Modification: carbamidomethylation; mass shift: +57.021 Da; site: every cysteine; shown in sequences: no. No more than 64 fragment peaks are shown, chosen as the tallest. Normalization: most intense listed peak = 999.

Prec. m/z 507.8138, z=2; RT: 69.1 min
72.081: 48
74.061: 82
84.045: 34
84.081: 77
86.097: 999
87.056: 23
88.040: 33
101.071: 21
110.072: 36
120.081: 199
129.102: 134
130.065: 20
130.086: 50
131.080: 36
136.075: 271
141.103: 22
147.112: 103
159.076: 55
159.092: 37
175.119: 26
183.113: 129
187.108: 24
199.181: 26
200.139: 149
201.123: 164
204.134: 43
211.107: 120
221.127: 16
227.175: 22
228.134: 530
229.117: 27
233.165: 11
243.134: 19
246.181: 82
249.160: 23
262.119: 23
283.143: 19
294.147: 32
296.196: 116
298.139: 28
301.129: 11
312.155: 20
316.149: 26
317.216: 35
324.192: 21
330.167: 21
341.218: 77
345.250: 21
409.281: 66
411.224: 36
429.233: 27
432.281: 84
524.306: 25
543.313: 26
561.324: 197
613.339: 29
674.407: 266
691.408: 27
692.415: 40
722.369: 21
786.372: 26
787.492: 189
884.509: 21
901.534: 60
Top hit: LNILESVVK (near certain)
Mods: none
Explained intensity: 67%
Protein match: tRNA-dihydrouridine(47) synthase [NAD(P)(+)] (A0A7M7Q619)
Location: 399-407
Protein's organism: Nasonia vitripennis
Order not shown by the fragments: none
Assignments:
147.112  y1
246.181  y2
345.250  y3
432.281  y4
561.324  y5
674.407  y6
787.492  y7
901.534  y8
228.134  b2
341.218  b3
129.102  y1-H2O
130.086  y1-NH3
543.313  y5-H2O
884.509  y8-NH3
211.107  b2-NH3
324.192  b3-NH3
200.139  a2
187.108  internal SV
199.181  internal IL-CO
227.175  internal IL
243.134  internal LE
298.139  internal ESV-H2O
312.155  internal LES-H2O
316.149  internal ESV
330.167  internal LES
429.233  internal LESV
72.081  imm V
84.045  imm E-H2O
84.081  imm K-NH3
86.097  imm L/I
87.056  imm N

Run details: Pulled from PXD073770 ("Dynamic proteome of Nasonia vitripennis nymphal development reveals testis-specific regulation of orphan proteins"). Sample species: Nasonia vitripennis. Proteolytic enzyme: trypsin. The data come from Q Exactive HF.